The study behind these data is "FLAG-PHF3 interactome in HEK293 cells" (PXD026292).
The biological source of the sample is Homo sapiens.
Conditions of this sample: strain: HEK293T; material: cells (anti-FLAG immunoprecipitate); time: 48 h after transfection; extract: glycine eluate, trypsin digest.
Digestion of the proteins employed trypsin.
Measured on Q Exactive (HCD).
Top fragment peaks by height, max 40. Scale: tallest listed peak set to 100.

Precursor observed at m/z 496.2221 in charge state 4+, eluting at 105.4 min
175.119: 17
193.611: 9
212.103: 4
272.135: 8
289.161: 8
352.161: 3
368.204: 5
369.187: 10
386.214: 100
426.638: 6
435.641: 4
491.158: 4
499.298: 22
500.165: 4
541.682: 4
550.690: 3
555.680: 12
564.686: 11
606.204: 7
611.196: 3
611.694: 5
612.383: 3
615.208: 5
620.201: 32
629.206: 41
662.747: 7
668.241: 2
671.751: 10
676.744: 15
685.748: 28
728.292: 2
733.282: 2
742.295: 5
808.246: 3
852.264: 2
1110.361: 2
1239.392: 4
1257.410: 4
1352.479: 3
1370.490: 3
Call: ESGNDTIDEEELILPNR plus a calcium ion in place of two protons (+37.947 Da), site not determined
Certainty: about even, 40%
Other candidates: none in contention
Observed mass: 1980.859 Da
Peaks accounted for: y3 (386.214) | y4 (499.298) | y1 (175.119) | y3-NH3 (369.187) | y3++ (193.611) | y2 (289.161) | y2-NH3 (272.135) | y3-H2O (368.204) | internal-PN (212.103) | b11 (1257.410) | b11-H2O (1239.392) | b12 (1370.490) | y5 (612.383) | b12-H2O (1352.479) | b10-H2O (1110.361) | b8-H2O (852.264)